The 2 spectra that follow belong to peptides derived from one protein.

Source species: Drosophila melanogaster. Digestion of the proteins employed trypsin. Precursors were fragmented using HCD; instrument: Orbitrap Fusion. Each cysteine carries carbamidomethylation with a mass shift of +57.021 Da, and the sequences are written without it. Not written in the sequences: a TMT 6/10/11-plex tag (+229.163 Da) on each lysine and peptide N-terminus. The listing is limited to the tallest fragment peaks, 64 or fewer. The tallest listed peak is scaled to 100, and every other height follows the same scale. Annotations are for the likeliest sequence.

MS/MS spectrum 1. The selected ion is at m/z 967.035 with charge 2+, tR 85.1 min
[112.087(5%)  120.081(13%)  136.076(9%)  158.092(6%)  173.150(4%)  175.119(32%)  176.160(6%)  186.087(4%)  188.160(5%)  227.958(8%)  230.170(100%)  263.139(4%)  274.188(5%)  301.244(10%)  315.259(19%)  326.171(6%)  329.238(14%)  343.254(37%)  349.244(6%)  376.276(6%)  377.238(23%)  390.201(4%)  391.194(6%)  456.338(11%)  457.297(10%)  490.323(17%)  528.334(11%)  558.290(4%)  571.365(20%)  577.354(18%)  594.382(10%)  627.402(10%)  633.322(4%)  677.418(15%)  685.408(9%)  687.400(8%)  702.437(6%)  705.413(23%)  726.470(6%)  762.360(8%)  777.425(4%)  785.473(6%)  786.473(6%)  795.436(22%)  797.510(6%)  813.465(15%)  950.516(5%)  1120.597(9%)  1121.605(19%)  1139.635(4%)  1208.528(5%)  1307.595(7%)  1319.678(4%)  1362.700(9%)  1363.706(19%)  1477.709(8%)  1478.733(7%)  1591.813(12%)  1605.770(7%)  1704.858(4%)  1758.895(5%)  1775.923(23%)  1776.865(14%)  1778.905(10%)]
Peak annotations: 230.170 whole tag | 343.254 b1 | 175.119 y1 | 795.436 y7 | 571.365 b3 | 1121.605 b8-NH3 | 315.259 a1 | 813.465 b5 | 120.081 immonium F | 456.338 b2 | 1120.597 y10 | 1362.700 y12 | 685.408 b4 | 326.171 int PLD | 158.092 y1-NH3 | 785.473 a5 | 112.087 immonium R-NH3 | 777.425 y7-H2O
What it could be:
* LIDNQPLDTLSTFAR (prob. 99%)

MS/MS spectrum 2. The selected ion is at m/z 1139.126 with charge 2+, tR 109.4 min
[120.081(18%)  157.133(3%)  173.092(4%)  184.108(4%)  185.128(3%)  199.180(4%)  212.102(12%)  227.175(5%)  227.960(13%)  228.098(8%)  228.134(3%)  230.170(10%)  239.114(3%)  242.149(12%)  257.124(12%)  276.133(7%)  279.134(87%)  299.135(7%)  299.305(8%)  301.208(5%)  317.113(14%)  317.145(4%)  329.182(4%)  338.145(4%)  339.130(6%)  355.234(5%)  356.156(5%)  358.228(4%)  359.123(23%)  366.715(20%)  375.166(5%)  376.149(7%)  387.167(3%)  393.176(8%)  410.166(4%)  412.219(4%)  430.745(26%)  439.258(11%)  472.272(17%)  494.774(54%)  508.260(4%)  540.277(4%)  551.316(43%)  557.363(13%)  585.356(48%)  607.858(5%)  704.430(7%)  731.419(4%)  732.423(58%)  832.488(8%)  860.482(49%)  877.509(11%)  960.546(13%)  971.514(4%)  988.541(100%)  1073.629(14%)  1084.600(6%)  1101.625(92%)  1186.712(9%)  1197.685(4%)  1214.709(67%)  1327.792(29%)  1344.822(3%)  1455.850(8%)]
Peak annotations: 988.541 b7 | 1101.625 b8 | 279.134 y2 | 1214.709 b9 | 732.423 b5 | 860.482 b6 | 585.356 b4 | 1327.792 b10 | 120.081 immonium F | 472.272 b3 | 1073.629 a8 | 960.546 a7 | 557.363 a4 | 257.124 int QQ | 242.149 int QL | 212.102 int NP | 230.170 whole tag | 1186.712 a9 | 1455.850 b11 | 393.176 y3 | 832.488 a6 | 376.149 y3-NH3 | 276.133 int FQ | 704.430 a5 | 1084.600 b8-NH3 | 355.234 int QLI | 301.208 b1 | 375.166 y3-H2O | 227.175 int LI | 358.228 b2 | 317.145 int SGTA | 184.108 int NP-CO | 1197.685 b9-NH3 | 971.514 b7-NH3 | 329.182 int LQS | 199.180 int LI-CO | 173.092 int TA | 185.128 int AL | 157.133 int AL-CO | 228.134 int NL
What it could be:
* AGNLFQQLILQSGTALNPY (prob. 99%)

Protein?
Glutactin (Glt, P33438).

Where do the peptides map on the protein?
AGNLFQQLILQSGTALNPY (261-279), LIDNQPLDTLSTFAR (280-294).

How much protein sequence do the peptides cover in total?
Out of 1026 residues, 34; that is 3%.